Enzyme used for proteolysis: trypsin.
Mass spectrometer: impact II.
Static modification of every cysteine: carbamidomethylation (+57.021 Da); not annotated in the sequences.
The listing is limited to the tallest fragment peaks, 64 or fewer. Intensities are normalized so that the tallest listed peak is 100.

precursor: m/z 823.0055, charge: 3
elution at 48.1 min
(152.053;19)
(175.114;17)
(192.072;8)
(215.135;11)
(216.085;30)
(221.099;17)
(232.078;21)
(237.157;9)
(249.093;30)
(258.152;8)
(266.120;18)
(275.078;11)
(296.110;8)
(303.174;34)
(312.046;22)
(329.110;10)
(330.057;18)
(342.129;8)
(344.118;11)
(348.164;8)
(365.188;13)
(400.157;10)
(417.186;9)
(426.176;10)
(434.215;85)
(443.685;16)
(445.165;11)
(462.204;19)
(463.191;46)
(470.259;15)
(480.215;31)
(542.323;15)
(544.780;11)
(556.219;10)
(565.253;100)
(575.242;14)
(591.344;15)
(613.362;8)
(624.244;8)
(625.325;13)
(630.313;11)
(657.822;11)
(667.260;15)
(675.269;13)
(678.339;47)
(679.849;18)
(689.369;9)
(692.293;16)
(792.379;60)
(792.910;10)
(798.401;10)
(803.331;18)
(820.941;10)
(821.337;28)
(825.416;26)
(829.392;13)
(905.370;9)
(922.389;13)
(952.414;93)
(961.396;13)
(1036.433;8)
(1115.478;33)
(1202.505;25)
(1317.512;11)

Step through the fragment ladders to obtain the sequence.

Since the precursor at m/z 823.0055 has charge 3+, its neutral mass is 2465.995 Da.

y ladder (C-terminus first), start = water + proton (19.018):
y2 303.174: +284.156 = a gap (could be Q + R, in either order)
y3 434.215: +131.041 = M
y4 565.253: +131.038 = M
y5 678.339: +113.086 = L/I
y6 792.379: +114.040 = N
y7 952.414: +160.035 = C(+57.02)
y8 1115.478: +163.064 = Y
y9 1202.505: +87.027 = S
y10 1317.512: +115.007 = D
Taking the last y ion from MH+ leaves 1149.49 = residues not identified by this step

b series read N-terminus first; origin at a proton (1.007):
b2 266.120: +265.113 = a gap (could be H + Q, in either order)
b3 365.188: +99.068 = V
b4 480.215: +115.027 = D
b6 692.293: +212.078 = a gap (could be D + P, in either order)
b7 821.337: +129.044 = E
b8 922.389: +101.052 = T
b ion 1036.433: +114.044 = perhaps N, or G + G

b 1036.433 plus y 1317.512 differs from the neutral mass plus two protons by 114.06 = N

These steps get as far as {265.113}VD{212.078}ET{114.044}NDSYCNLMM{284.156}, leaving the gaps open. Read L as L or I.

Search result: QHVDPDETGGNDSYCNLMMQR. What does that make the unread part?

265.113 = QH (calculated 265.117)
212.078 = PD (calculated 212.080)
114.044 = GG (calculated 114.043)
284.156 = QR (calculated 284.160)
The whole peptide comes to 2466.000 Da, against 2465.995 measured.

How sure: confident
Marked peaks: 565.25 = y4, 952.41 = y7, 434.22 = y3, 792.38 = y6, 678.34 = y5, 463.19 = b4-NH3, 303.17 = y2, 1115.48 = y8, 480.22 = b4, 249.09 = b2-NH3, 821.34 = b7, 1202.51 = y9, 462.20 = b4-H2O, 266.12 = b2, 803.33 = b7-H2O, 692.29 = b6, 961.40 = b9-H2O, 922.39 = b8, 675.27 = b6-NH3, 365.19 = b3, 344.12 = GGND internal, 275.08 = CN internal, 1317.51 = y10, 905.37 = b8-NH3, 417.19 = y3-NH3, 348.16 = b3-NH3, 342.13 = PDE internal, 1036.43 = b10, 624.24 = b12-H2O++